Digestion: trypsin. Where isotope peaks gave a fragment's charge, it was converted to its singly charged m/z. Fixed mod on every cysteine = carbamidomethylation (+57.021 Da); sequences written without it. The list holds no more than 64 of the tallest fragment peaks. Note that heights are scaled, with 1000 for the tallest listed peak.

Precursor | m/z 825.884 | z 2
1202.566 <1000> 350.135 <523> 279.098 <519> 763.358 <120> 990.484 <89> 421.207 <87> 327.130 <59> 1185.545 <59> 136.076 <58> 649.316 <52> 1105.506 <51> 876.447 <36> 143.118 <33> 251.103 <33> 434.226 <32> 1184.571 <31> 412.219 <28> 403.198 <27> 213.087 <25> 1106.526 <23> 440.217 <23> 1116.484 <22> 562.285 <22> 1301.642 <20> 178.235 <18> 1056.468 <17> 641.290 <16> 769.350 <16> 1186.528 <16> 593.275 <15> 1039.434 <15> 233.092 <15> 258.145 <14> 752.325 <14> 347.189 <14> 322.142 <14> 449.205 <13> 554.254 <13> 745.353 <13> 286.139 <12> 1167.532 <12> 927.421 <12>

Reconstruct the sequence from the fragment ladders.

In neutral form, the 2+ precursor at m/z 825.884 has a mass of 1649.753 Da.

Take water plus a proton (19.018) as the start and read the y series from the C-terminus:
y(n) 347.189: +328.171 = a gap, left open
y(n) 434.226: +87.037 = S
y(n) 562.285: +128.059 = Q
y(n) 649.316: +87.031 = S
y(n) 763.358: +114.042 = N
y(n) 876.447: +113.089 = L/I
y(n) 990.484: +114.037 = N
y(n) 1105.506: +115.022 = D
y(n) 1202.566: +97.060 = P
y(n) 1301.642: +99.076 = V
Gap between the last y ion and the whole peptide (MH+): 349.12 = a gap, left open

b ions read from the N-terminal end; the starting point is a proton (1.007):
b2 279.098: +278.091 = maybe D + Y, or F + M, or M + M(+15.99); order not shown
b3 350.135: +71.037 = A
b4 449.205: +99.070 = V

Putting the steps together: <gap 278.091>AVPDNLNSQS<gap 328.171>. This is not a full sequence. Any L could be I.

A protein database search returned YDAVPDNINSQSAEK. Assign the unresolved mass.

- YD: calculated 278.090, observed 278.091
- AEK: calculated 328.175, observed 328.171
Calculated mass 1649.753 Da; observed 1649.753 Da.

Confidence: 99%
Peak labels: 347.189 is y(3); 434.226 is y(4); 562.285 is y(5); 649.316 is y(6); 763.358 is y(7); 876.447 is y(8); 990.484 is y(9); 1105.506 is y(10); 1202.566 is y(11); 1301.642 is y(12); 279.098 is b(2); 350.135 is b(3); 449.205 is b(4); 258.145 is y(2)-H2O; 745.353 is y(7)-H2O; 1184.571 is y(11)-H2O; 1185.545 is y(11)-NH3; 593.275 is y(11)-NH3++; 251.103 is a(2); 322.142 is a(3); 421.207 is a(4); 213.087 is internal-PD; 286.139 is internal-DAV; 327.130 is internal-PDN; 440.217 is internal-PDNI; 554.254 is internal-PDNIN; 641.290 is internal-PDNINS; 136.076 is Y immonium